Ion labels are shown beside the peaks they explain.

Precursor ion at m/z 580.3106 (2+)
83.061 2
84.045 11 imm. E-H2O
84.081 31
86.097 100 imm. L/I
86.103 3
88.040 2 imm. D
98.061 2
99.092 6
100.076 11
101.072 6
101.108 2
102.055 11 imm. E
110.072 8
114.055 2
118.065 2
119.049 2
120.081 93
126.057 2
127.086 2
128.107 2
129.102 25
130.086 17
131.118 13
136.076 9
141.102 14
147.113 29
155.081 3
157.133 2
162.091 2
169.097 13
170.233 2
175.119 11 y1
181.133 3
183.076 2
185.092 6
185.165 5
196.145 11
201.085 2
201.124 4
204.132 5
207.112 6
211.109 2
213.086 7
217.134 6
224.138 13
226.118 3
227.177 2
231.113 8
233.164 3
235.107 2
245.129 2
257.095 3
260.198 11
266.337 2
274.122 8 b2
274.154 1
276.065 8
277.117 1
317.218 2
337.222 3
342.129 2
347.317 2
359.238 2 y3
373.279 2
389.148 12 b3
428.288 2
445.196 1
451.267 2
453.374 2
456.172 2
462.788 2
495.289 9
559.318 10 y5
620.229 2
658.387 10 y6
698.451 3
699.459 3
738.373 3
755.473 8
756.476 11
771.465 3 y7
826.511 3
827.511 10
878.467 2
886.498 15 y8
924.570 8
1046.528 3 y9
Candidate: IC[Carbamidomethyl]DIVAELAR
Reliability: 99%
Next best: none found
Molecular formula: C49H86N14O16S; Bonds covered: 7 of 9; Organism: Taeniopygia guttata; Neutral mass: 1158.607 Da; Stretches of unproven order: A6-E7, L8-A9

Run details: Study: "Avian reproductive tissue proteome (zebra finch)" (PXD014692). Sample: Taeniopygia guttata. Gonads dounced in RIPA buffer, 150 µg protein run on NuPAGE gel, 4 molecular-weight fractions per sample, in-gel trypsin digestion, StageTip desalting; EASY-nLC 1200 C18 215-min gradient, Q Exactive HF Top20 DDA, MaxQuant LFQ. Sample conditions: run type: fraction series; extract: RIPA buffer protein extract, SDS-PAGE in-gel tryptic digest. Digestion protease: trypsin. Fragmentation mode: HCD.